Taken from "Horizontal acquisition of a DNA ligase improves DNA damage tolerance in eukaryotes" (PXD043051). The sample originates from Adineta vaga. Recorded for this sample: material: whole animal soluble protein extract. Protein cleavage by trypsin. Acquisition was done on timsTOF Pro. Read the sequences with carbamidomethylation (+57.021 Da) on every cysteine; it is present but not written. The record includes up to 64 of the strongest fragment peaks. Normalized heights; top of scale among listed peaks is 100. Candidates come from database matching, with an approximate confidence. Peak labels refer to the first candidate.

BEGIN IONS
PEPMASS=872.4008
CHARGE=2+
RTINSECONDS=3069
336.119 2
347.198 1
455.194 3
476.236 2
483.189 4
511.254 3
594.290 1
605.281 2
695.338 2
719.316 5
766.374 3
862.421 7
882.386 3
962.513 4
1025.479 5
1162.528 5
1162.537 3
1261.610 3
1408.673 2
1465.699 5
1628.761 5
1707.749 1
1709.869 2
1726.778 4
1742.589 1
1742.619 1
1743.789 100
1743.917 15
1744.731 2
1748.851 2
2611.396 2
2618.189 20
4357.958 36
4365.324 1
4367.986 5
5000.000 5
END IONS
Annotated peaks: 476.24 y4, 605.28 y5 +E, 862.42 y8 +GSI, 1025.48 y9 +Y, 1162.54 y10 +H, 1261.61 y11 +V, 1408.67 y12 +F, 1465.70 y13 +G, 1628.76 y14 +Y, 336.12 b3 +DYG, 483.19 b4 +F, 719.32 b6 +VH, 882.39 b7 +Y, 455.19 a4, 1743.79 parent
Leading candidate: DYGFVHYGSIEEAEK (99%)
Modified residues: none; Chemical formula: C79H110N18O27; Calculated monoisotopic mass: 1742.7788 Da; Precursor mass error: +4.7 ppm; Backbone bonds with an ion: 9 of 14; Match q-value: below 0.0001; Measured neutral mass: 1742.787 Da